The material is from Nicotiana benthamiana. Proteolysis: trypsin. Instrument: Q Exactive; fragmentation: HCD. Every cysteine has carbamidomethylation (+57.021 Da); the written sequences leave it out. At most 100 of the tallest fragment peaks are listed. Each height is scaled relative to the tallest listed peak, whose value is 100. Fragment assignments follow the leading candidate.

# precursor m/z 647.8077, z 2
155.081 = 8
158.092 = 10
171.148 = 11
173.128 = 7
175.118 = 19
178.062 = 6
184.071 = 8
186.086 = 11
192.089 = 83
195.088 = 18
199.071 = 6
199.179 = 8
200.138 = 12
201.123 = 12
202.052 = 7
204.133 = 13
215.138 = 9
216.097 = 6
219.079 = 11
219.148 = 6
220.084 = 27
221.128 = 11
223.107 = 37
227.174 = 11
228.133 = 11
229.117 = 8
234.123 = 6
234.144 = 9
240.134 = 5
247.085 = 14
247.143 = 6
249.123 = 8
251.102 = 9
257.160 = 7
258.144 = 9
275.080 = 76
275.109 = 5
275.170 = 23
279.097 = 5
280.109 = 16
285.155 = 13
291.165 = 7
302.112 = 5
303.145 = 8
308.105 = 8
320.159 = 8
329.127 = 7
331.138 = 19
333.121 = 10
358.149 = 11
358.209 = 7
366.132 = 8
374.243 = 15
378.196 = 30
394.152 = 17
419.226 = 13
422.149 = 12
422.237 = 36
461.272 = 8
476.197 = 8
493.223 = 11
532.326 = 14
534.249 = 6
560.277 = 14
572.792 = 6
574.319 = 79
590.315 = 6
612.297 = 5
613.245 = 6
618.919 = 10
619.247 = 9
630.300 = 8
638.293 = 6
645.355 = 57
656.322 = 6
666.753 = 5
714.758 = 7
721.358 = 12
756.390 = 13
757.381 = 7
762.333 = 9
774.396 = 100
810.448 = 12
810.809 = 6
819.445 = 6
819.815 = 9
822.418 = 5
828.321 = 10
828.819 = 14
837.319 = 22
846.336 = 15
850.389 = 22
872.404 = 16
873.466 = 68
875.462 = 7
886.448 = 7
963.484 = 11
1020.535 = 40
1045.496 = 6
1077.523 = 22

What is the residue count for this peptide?
Peptide length = 13 residues.

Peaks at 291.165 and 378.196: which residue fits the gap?
Observed difference: 87.031. Matching residue: serine (S). Residue mass: 87.032.

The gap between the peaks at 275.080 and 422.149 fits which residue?
A gap of 147.069 fits phenylalanine (F), residue mass 147.068.

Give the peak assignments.
ion	m/z
y2	234.144
a3	247.085
b3	275.080
y3	291.165
y4	378.196
a4	394.152
b4	422.149
y6	574.319
y7	645.355
y8-H2O	756.390
y8	774.396
y9	873.466
y10	1020.535

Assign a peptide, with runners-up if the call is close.
GGCFVEAPVSGSK
Posterior probability: 99%